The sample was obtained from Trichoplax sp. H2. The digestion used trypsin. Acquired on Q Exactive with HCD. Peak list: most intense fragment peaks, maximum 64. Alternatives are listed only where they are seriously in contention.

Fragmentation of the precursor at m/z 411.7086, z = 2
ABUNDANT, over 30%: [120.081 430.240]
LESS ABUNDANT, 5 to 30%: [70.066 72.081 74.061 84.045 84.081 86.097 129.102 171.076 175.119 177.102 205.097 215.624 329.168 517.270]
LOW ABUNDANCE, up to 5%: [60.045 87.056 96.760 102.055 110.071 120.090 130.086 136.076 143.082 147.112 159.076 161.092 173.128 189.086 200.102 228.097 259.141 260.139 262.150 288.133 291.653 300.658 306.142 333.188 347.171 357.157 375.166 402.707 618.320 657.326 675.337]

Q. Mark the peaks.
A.
m/z 175.119: y1
m/z 517.270: y4
m/z 259.141: y4++
m/z 618.320: y5
m/z 675.337: y6
m/z 205.097: b2
m/z 306.142: b3
m/z 300.658: y5-H2O++
m/z 657.326: y6-H2O
m/z 329.168: y6-H2O++
m/z 288.133: b3-H2O
m/z 177.102: a2
m/z 402.707: precursor-H2O++
m/z 159.076: int(GT)
m/z 72.081: immonium V
m/z 74.061: immonium T
m/z 84.045: immonium E-H2O
m/z 87.056: immonium N
m/z 102.055: immonium E
m/z 120.081: immonium F

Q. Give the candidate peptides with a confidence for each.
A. FGTVENR, 90%